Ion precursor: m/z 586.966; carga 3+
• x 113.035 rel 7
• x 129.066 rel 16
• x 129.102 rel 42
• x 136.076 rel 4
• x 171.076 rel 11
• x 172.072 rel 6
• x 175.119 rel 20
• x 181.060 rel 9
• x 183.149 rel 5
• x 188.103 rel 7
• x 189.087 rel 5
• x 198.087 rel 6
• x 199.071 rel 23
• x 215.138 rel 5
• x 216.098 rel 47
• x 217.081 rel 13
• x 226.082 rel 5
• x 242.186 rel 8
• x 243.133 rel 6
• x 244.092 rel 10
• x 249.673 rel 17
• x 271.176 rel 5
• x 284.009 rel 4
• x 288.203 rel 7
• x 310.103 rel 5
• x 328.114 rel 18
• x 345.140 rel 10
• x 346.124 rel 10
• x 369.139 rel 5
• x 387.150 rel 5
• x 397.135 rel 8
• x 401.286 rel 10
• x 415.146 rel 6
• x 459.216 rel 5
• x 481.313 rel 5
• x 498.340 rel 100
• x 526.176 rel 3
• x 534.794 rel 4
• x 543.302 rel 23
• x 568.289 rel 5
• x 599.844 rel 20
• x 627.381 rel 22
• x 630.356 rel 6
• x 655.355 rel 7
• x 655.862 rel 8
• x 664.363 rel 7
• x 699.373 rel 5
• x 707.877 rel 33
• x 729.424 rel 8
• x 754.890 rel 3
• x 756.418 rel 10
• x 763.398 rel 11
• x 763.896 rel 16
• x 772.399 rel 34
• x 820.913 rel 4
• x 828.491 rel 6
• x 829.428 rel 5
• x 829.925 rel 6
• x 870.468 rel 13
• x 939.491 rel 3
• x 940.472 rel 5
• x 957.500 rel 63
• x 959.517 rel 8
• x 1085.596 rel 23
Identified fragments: 175.119 is y1, 288.203 is y2, 401.286 is y3, 498.340 is y4, 249.673 is y4(2+), 627.381 is y5, 756.418 is y6, 870.468 is y7, 957.500 is y8, 1085.596 is y9, 543.302 is y9(2+), 599.844 is y10(2+), 664.363 is y11(2+), 707.877 is y12(2+), 772.399 is y13(2+), 829.428 is y14(2+), 216.098 is b2, 345.140 is b3, 271.176 is y2-NH3, 481.313 is y4-NH3, 939.491 is y8-H2O, 940.472 is y8-NH3, 655.355 is y11-H2O(2+), 699.373 is y12-NH3(2+), 763.398 is y13-H2O(2+), 820.913 is y14-NH3(2+), 198.087 is b2-H2O, 199.071 is b2-NH3, 328.114 is b3-NH3, 415.146 is b4-NH3, 188.103 is a2, 189.087 is int(ES-CO), 215.138 is int(EI-CO), 217.081 is int(ES), 226.082 is int(NE-H2O), 242.186 is int(IK), 243.133 is int(EI), 244.092 is int(NE), 346.124 is int(ESE), 459.216 is int(KSNE), 655.862 is y11-H2O(2+) isotope, 763.896 is y13-H2O(2+) isotope, 829.925 is y14(2+) isotope
ID: TNESEIKSNEEPLLR
Conf.: high
Chemical formula: C73H123N21O29; Theoretical neutral mass: 1757.8796 Da; Bonds covered: 14 of 14; Protein match: Ribonucleoside-diphosphate reductase subunit M2 B (RRM2B, Q7LG56); Species: Homo sapiens; Order not fixed by the main ion series: none

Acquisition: Sample organism: Homo sapiens. Ion dissociation was performed by HCD.